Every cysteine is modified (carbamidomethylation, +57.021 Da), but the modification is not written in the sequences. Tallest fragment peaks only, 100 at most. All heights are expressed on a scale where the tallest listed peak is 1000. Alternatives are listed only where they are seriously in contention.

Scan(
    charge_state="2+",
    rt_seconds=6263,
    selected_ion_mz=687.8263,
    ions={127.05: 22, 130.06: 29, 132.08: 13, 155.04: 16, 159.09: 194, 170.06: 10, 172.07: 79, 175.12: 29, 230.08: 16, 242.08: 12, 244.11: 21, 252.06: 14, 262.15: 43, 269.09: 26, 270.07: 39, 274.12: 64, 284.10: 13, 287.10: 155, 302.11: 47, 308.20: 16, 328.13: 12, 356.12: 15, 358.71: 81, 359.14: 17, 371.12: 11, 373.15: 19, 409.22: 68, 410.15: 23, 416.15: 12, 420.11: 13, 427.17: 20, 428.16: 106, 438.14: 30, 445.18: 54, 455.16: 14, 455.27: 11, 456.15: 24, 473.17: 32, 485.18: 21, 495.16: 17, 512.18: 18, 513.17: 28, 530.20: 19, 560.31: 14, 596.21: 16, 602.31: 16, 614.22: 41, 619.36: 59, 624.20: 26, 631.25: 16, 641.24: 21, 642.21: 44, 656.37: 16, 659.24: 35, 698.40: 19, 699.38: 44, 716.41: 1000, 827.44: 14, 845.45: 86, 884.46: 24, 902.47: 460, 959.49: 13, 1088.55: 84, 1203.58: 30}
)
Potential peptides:
* GNDWGEPPIFSR [very strong]
Modified residues: none
Molecular formula: C62H87N17O19
Theoretical neutral mass: 1373.6364 Da
Error: +1.2 ppm
Observed mass: 1373.638 Da
Residues the ladder does not order: G1-N2, P8-I9
Identified fragments:
175.12 → y1
262.15 → y2
409.22 → y3
619.36 → y5
716.41 → y6
358.71 → y6^2+
845.45 → y7
902.47 → y8
1088.55 → y9
1203.58 → y10
172.07 → b2
287.10 → b3
473.17 → b4
530.20 → b5
659.24 → b6
698.40 → y6-H2O
699.38 → y6-NH3
827.44 → y7-H2O
884.46 → y8-H2O
155.04 → b2-NH3
269.09 → b3-H2O
270.07 → b3-NH3
456.15 → b4-NH3
513.17 → b5-NH3
641.24 → b6-H2O
642.21 → b6-NH3
445.18 → a4
631.25 → a6
230.08 → internal ND
244.11 → internal WG
274.12 → internal DW-CO
302.11 → internal DW
308.20 → internal PPI
359.14 → internal DWG
373.15 → internal WGE
455.27 → internal PPIF
159.09 → imm W

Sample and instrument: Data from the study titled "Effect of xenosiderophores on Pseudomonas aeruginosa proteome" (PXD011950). The material is from Pseudomonas aeruginosa PAO1. Recorded for this sample: strain: PAO1; material: cell lysate; medium: iron-starvation medium. The enzyme used for digestion was trypsin. Instrument used: Q Exactive.